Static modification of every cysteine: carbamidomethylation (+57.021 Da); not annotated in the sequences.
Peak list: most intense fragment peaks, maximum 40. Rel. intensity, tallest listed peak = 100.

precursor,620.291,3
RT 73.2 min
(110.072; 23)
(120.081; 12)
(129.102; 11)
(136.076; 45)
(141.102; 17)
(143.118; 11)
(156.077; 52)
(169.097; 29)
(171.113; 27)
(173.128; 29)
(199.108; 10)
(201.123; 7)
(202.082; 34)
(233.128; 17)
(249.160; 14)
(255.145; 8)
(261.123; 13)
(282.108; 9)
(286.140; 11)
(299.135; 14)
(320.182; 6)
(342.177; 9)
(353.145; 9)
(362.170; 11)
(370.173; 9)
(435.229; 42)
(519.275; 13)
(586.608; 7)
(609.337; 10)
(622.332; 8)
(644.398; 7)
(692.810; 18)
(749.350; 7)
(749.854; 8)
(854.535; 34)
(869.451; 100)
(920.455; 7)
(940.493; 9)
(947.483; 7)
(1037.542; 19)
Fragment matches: 156.077 [y(1)]; 255.145 [y(2)]; 920.455 [y(8)]; 692.810 [y(12)^2]; 749.350 [y(13)^2]; 586.608 [y(15)^3]; 199.108 [b(2)]; 362.170 [b(3)]; 171.113 [a(2)]; 286.140 [int(LGD)]; 110.072 [H immonium]; 136.076 [Y immonium]; 749.854 [y(13)^2 13C]
Top candidate: TPYLGDYETDAHQIVH (good, 90%)
Monoisotopic mass: 1857.8533 Da
Share of listed intensity explained: 32%
Protein match: Transcription factor domain, fungi (A0A0F7SV66)
Protein positions: 915-930
Residues whose order the peaks leave open: G5-E8, T9-I14
Probably mixed in: SNPAPYSSFLR [z=2] - 202.082 [b(2)]; 299.135 [b(3)]; 370.173 [b(4)]; 609.337 [y(5)]; 869.451 [y(7)]; 940.493 [y(8)]; 1037.542 [y(9)]

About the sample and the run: Taxon: Phaffia rhodozyma. Cleavage enzyme: trypsin. MS2 spectra: HCD, acquired on Q Exactive HF-X.